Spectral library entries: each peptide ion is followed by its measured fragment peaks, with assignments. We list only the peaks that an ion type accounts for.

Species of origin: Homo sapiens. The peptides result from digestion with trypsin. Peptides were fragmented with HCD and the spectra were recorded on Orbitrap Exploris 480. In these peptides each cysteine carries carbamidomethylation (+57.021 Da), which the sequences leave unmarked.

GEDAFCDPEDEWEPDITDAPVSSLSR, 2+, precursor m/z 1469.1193
120.081 -- 58 = immonium F
175.119 -- 91 = y1
187.072 -- 56 = b2
227.103 -- 32 = internal PE
262.151 -- 73 = y2
276.064 -- 47 = internal CD
302.098 -- 96 = b3
334.140 -- 35 = internal DAF
342.129 -- 74 = internal DPE
345.141 -- 40 = a4
373.136 -- 100 = b4
375.235 -- 40 = y3
423.133 -- 90 = internal FCD
462.266 -- 59 = y4
471.172 -- 83 = internal PEDE
492.208 -- 67 = a5
494.171 -- 39 = internal DAFC
520.204 -- 104 = b5
549.299 -- 146 = y5
657.249 -- 47 = internal PEDEW
680.236 -- 34 = b6
745.420 -- 464 = y7
786.294 -- 123 = internal PEDEWE
795.261 -- 68 = b7
816.457 -- 456 = y8
931.482 -- 122 = y9
1021.354 -- 33 = b9
1022.357 -- 35 = b9 M+1
1032.531 -- 279 = y10
1145.616 -- 149 = y11
1247.416 -- 43 = b11-H2O
1260.647 -- 39 = y12
1265.422 -- 56 = b11
1266.430 -- 68 = b11 M+1
1339.688 -- 32 = y13-H2O
1357.695 -- 956 = y13
1358.698 -- 1000 = y13 M+1
1451.494 -- 38 = b12
1452.495 -- 44 = b12 M+1
1486.738 -- 222 = y14
1487.741 -- 275 = y14 M+1
1580.550 -- 61 = b13
1581.550 -- 82 = b13 M+1
1672.816 -- 117 = y15
1673.819 -- 190 = y15 M+1
1801.857 -- 51 = y16
1802.865 -- 94 = y16 M+1
1916.888 -- 36 = y17
1917.890 -- 63 = y17 M+1
2142.980 -- 75 = y19
2143.983 -- 191 = y19 M+1
Match confidence: 99%

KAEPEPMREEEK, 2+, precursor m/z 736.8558
129.103 -- 361 = y1-H2O
147.114 -- 136 = y1
311.172 -- 126 = b3-H2O
329.183 -- 283 = b3
555.280 -- 102 = b5
572.769 -- 180 = y9²⁺
628.284 -- 208 = y10-H2O²⁺
637.288 -- 102 = y10²⁺
663.802 -- 126 = b11²⁺
672.810 -- 256 = y11²⁺
727.858 -- 109 = parent-H2O²⁺
728.352 -- 258 = parent-NH3²⁺
918.440 -- 323 = y7
1047.492 -- 92 = y8
1144.535 -- 1000 = y9
1273.574 -- 163 = y10
1326.582 -- 98 = b11
1344.613 -- 241 = y11
Match confidence: 99%

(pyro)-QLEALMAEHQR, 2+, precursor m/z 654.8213
175.119 -- 195 = y1
197.129 -- 177 = a2
201.087 -- 182 = internal EA
225.124 -- 217 = b2
303.178 -- 113 = y2
326.171 -- 61 = a3
354.166 -- 607 = b3
386.183 -- 89 = y6²⁺
407.195 -- 112 = b4-H2O
425.203 -- 582 = b4
440.237 -- 233 = y3
442.724 -- 82 = y7²⁺
478.242 -- 84 = y8²⁺
538.287 -- 193 = b5
569.279 -- 208 = y4
640.316 -- 700 = y5
754.328 -- 49 = y6-NH3
771.357 -- 1000 = y6
884.442 -- 415 = y7
955.479 -- 198 = y8
Match confidence: 99%